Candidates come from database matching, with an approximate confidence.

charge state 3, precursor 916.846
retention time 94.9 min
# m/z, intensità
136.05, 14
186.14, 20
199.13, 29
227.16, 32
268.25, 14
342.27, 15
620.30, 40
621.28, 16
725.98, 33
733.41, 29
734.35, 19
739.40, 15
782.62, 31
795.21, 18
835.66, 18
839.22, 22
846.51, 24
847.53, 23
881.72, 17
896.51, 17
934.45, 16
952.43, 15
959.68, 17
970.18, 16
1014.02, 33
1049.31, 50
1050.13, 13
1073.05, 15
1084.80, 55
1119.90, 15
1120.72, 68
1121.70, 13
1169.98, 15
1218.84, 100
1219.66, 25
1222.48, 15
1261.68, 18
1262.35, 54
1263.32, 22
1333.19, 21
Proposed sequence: LLSPVAAASAARQDPVELLLLSTQER, 0.99
Mods: none
Molecular formula: C120H206N34O39
Taxon: Mus musculus
Precursor neutral mass: 2747.516 Da
Order not shown by the fragments: S3-P4, V5-A6, A11-E17, S22-R26
Interpreted peaks: 199.13 a2; 227.16 b2; 620.30 y5; 621.28 y5 iso1; 733.41 y6; 839.22 b17++; 846.51 y7; 934.45 y16++; 952.43 b11 or b19++; 959.68 y8; 970.18 y17++; 1014.02 y18++; 1049.31 y19++; 1084.80 y20++; 1169.98 y22++; 1261.68 y24++

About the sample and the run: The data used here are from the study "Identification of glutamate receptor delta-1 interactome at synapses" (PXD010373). Species: Mus musculus. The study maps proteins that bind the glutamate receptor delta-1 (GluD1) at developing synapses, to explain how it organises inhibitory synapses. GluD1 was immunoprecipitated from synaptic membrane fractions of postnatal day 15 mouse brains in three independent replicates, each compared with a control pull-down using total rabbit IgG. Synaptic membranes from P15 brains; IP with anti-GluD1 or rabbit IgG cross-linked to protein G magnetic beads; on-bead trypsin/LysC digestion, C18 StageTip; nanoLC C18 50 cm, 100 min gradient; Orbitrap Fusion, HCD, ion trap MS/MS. Experimental condition: strain: Swiss; material: brain synaptic membrane fraction; time: postnatal day 15; extract: immunoprecipitation, on-bead tryptic digest. The enzyme used for digestion was trypsin. MS/MS on Orbitrap Fusion Lumos, fragmentation by HCD. Fragment tolerance: 0.5 m/z.